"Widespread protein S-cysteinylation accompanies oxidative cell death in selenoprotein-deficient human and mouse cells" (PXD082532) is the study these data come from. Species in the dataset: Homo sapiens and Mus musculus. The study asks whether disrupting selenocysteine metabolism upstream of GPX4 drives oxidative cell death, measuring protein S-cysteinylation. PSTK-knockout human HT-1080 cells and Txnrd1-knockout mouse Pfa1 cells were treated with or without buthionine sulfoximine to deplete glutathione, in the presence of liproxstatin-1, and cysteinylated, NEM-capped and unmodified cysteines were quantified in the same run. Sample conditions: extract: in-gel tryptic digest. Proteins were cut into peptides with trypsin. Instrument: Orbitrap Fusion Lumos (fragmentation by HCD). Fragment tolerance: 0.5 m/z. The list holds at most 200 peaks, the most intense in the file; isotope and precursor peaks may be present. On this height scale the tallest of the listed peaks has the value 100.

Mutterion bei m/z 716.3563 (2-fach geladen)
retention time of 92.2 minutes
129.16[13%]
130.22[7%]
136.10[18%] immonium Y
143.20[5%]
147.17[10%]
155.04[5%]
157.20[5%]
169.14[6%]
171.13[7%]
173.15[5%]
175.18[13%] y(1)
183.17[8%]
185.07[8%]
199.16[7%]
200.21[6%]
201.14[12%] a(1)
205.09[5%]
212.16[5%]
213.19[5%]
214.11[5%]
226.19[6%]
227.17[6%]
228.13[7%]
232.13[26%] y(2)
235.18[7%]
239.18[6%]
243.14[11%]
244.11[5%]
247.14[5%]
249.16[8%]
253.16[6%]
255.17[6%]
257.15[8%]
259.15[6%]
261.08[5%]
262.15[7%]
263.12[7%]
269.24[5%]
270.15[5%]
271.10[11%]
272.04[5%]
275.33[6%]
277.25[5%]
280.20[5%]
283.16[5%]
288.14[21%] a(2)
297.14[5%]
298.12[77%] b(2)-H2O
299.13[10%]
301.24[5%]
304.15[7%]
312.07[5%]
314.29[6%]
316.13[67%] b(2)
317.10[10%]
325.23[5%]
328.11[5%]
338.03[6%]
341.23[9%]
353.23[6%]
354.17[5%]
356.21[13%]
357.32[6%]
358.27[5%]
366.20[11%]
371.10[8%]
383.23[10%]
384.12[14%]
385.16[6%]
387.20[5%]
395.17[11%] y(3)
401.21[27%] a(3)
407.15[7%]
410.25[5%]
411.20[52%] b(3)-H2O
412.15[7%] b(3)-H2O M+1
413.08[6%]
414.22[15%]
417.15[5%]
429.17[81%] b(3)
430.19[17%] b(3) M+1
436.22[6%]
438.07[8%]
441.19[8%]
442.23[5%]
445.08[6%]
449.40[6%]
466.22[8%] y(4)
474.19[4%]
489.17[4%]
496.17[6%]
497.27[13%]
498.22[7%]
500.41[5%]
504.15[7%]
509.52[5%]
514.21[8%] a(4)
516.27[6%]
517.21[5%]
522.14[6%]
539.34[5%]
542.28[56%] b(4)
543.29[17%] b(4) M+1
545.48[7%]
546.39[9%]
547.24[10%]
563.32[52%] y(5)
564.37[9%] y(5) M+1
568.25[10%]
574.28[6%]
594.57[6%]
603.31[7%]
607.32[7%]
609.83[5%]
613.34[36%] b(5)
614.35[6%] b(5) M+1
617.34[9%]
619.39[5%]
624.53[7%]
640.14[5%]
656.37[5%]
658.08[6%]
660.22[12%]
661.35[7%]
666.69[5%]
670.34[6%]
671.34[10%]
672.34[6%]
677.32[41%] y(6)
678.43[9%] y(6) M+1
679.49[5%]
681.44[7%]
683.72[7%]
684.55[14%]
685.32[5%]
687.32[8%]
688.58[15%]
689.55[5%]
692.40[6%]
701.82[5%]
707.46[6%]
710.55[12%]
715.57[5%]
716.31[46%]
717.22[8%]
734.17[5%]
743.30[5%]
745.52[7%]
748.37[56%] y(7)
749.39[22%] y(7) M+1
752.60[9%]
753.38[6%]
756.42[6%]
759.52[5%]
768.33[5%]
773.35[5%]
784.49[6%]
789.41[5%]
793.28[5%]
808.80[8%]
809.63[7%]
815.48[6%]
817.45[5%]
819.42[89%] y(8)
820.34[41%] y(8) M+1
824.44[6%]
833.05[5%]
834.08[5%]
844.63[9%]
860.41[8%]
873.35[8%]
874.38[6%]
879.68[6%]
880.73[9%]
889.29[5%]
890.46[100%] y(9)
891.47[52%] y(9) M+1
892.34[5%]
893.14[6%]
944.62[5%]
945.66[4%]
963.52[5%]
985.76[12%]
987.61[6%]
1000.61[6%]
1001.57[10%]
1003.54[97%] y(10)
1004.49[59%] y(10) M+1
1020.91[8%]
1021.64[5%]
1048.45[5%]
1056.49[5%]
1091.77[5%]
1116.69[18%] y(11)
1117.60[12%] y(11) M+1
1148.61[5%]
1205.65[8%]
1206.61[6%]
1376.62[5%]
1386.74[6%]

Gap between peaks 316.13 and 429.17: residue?
Taking the difference yields 113.04, in agreement with leucine or isoleucine (L/I), residue mass 113.08.

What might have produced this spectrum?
{"C[Nethylmaleimide]SILAAANPAYGR": 0.99}

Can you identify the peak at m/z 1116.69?
The peak at m/z 1116.69 is y(11): the last 11 residues (ILAAANPAYGR), charge 1+.

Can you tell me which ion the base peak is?
That's y(9) at m/z 890.46, in other words the last 9 residues (AAANPAYGR), charge 1+.

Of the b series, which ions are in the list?
b2, b3, b4 and b5.

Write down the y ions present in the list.
y1, y2, y3, y4, y5, y6, y7, y8, y9, y10 and y11.